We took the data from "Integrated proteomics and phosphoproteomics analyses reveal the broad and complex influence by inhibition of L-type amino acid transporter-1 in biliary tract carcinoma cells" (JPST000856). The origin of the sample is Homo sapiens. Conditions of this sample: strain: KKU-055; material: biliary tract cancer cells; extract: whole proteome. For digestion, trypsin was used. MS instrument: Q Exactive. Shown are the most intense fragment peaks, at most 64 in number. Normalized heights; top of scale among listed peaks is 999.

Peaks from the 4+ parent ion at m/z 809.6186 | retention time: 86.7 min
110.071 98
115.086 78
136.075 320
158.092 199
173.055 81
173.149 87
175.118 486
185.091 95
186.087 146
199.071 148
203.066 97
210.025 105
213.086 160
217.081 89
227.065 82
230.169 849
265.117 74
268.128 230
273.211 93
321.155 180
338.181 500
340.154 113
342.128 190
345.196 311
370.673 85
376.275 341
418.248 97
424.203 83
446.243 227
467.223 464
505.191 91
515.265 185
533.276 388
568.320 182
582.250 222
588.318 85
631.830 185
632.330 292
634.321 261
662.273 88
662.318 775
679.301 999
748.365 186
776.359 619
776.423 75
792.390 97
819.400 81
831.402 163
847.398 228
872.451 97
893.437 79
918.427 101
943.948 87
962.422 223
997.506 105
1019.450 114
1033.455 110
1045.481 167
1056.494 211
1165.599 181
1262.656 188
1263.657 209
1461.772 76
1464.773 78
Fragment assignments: 175.118: y1, 338.181: y2, 467.223: y3, 582.250: y4, 679.301: y5, 340.154: y5 2+, 792.390: y6, 893.437: y7, 1056.494: y8, 943.948: y13 2+, 345.196: b1, 446.243: b2, 533.276: b3, 662.318: b4, 776.359: b5, 847.398: b6, 962.422: b7, 1019.450: b8, 158.092: y1-NH3, 321.155: y2-NH3, 662.273: y5-NH3, 515.265: b3-H2O, 418.248: a2, 634.321: a4, 748.365: a5, 819.400: a6, 173.055: int(DG), 185.091: int(PD-CO), 186.087: int(NA), 199.071: int(SE-H2O), 203.066: int(SD), 213.086: int(PD), 217.081: int(SE), 265.117: int(YT), 342.128: int(PDE), 505.191: int(PDEY), 588.318: int(K[TMT6plex]DD), 136.075: imm. Y, 230.169: cleaved tag
Suggested sequence: [TMT6plex]-DTSENADGQSDENK[TMT6plex]DDYTIPDEYR
Confidence: high, 99%
Other contenders: n/a
Modifications: a TMT 6/10/11-plex tag on the N-terminus and a TMT 6/10/11-plex tag on K14 | Bonds covered: 17 of 23 | Source protein: Matrin-3 (MATR3, P43243) | Protein positions: 757-780 | Neutral mass: 3234.445 Da